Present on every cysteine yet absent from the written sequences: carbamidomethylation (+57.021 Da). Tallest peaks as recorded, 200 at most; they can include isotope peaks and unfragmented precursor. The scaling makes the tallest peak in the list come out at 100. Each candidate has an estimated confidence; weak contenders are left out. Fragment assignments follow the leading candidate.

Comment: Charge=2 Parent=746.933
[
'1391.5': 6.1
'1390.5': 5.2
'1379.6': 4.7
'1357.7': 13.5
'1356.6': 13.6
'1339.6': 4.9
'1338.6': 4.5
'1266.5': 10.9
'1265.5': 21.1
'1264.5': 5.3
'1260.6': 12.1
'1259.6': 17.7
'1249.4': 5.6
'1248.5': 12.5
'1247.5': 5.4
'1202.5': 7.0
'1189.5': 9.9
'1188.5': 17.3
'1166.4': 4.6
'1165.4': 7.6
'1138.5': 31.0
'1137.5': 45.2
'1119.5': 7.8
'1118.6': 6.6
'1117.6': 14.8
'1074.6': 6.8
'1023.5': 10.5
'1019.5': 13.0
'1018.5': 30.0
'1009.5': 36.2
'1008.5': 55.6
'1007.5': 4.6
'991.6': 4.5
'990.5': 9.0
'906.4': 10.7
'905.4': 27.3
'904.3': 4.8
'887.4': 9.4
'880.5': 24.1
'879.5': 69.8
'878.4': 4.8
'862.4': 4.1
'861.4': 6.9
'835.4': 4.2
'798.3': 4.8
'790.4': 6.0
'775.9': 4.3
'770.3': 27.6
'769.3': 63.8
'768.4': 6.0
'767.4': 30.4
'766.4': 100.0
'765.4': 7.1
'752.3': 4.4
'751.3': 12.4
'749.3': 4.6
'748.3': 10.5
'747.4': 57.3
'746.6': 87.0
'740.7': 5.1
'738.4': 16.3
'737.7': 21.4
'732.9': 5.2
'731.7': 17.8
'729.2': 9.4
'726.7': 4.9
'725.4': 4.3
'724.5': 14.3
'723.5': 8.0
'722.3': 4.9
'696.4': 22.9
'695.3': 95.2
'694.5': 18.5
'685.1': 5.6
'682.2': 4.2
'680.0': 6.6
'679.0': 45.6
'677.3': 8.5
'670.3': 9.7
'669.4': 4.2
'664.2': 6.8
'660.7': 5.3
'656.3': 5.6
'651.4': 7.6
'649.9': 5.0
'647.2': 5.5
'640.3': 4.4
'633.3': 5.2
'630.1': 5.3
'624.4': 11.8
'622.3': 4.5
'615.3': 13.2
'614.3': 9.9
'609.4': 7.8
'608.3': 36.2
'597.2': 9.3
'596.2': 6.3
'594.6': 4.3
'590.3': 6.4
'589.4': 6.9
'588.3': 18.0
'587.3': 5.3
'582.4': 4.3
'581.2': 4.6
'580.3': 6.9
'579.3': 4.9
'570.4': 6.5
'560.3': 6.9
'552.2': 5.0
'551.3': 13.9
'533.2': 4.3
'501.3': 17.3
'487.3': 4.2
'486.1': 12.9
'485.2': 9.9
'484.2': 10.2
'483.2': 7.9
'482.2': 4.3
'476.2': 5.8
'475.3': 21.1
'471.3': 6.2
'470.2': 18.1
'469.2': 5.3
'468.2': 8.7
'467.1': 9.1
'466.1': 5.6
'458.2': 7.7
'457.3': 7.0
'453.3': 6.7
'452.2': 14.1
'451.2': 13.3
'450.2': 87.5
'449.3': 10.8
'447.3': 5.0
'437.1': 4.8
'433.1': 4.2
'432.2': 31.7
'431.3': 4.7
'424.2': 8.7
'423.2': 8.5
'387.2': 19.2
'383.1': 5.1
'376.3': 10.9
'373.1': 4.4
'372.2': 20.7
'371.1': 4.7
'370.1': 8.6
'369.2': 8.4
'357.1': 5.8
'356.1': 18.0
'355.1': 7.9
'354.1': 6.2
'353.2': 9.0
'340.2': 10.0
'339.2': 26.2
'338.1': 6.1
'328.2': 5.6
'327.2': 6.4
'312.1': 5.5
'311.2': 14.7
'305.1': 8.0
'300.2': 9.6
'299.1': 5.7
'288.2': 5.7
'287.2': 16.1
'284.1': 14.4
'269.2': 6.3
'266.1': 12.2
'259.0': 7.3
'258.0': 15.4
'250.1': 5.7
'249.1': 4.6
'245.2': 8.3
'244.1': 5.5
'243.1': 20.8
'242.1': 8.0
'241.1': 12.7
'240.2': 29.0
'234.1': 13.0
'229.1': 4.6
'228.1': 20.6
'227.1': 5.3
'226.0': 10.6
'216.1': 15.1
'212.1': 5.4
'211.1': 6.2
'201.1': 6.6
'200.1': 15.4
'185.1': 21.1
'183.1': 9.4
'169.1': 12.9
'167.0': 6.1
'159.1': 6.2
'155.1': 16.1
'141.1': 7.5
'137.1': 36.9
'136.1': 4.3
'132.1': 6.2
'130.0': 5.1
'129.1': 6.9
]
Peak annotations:
155.1: y1 +K[Label:13C(6)15N(2)]
284.1: y2 +E
470.2: y3 +W
769.3: y6 +PSD
905.4: y7 +K[Label:13C(6)15N(2)]
1018.5: y8 +L
1117.6: y9 +V
1188.5: y10 +A
1259.6: y11 +A
1356.6: y12 +P
679.0: y12++
234.1: b2 +K[Label:13C(6)15N(2)]P
305.1: b3 +A
376.3: b4 +A
475.3: b5 +V
588.3: b6 +L
724.5: b7 +K[Label:13C(6)15N(2)]
1023.5: b10 +PSD
137.1: y1-H2O
266.1: y2-H2O
452.2: y3-H2O
751.3: y6-H2O
216.1: b2-H2O
287.2: b3-H2O
457.3: b5-H2O
458.2: b5-NH3
570.4: b6-H2O
447.3: a5
159.1: imm(W)
471.3: y3 isotope
476.2: b5 isotope
589.4: b6 isotope
725.4: b7 isotope
770.3: y6 isotope
906.4: y7 isotope
1019.5: y8 isotope
1118.6: y9 isotope
1189.5: y10 isotope
1260.6: y11 isotope
1357.7: y12 isotope
Proposed peptide: K[Label:13C(6)15N(2)]PAAVLK[Label:13C(6)15N(2)]PSDWEK[Label:13C(6)15N(2)] (secure, 99%)
Mods: a heavy SILAC label on K1, a heavy SILAC label on K7 and a heavy SILAC label on K13
Chemical formula: C50[13C]18H109N11[15N]6O19
Calculated monoisotopic mass: 1491.8512 Da
Intensity explained: 24%
Order not shown by the fragments: P8-D10

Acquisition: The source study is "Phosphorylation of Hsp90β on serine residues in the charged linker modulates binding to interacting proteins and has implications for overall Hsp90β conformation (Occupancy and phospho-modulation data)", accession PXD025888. Source species: Homo sapiens. The peptides were measured on Orbitrap Fusion. Fragment masses are of low resolution, good to about 0.5 m/z.